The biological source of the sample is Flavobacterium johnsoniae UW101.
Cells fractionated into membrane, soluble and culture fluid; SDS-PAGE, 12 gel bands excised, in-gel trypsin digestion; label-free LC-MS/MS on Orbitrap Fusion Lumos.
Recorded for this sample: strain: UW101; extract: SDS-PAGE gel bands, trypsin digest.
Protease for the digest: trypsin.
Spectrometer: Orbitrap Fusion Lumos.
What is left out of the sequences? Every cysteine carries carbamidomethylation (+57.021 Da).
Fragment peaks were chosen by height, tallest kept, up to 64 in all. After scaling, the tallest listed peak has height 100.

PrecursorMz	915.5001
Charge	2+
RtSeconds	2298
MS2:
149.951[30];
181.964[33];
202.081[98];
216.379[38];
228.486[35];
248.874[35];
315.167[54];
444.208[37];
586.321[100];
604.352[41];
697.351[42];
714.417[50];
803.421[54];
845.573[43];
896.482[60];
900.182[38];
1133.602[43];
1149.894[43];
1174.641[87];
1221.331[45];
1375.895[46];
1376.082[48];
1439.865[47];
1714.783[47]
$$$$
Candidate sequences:
1. SNIEVLFIAEKPSPASK, probability 0.90
Formula: C83H136N20O26 | Calculated mass: 1828.9935 Da | Cleavages seen: 7 of 16 | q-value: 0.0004 | Order not fixed by the main ion series: S1-N2, V5-L6, I8-E10, P12-K17
What each peak is: 586.321 [y6], 714.417 [y7], 1174.641 [y11], 202.081 [b2], 315.167 [b3], 444.208 [b4], 803.421 [b7], 896.482 [y9-H2O]